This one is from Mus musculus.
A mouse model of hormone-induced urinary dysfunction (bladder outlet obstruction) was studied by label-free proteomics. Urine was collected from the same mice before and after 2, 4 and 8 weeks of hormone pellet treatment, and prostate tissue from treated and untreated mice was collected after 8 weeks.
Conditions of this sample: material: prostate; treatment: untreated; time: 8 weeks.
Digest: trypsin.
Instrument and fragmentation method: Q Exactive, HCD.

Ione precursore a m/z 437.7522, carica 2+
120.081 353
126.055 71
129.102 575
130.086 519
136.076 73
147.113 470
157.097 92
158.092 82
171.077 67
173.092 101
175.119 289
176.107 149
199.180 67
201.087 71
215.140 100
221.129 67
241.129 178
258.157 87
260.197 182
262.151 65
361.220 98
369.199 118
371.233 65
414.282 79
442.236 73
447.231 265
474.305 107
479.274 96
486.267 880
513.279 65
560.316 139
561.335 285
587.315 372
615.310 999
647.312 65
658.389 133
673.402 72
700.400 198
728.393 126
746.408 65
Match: TRLDELK - almost certain
Modifications: none
Chemical formula: C37H67N11O13
Monoisotopic mass: 873.4920 Da
Mass error: -2.4 ppm
Backbone bonds with an ion: 4 of 6
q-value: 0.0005
Taxon: Mus musculus
Residues whose order the peaks leave open: T1-R2, L3-D4
What each peak is: 129.10 -> y1-H2O | 130.09 -> y1-NH3 | 147.11 -> y1 | 241.13 -> b2-NH3 | 258.16 -> b2 | 260.20 -> y2 | 486.27 -> b4 | 587.32 -> a5 | 615.31 -> b5 | 700.40 -> a6 | 728.39 -> b6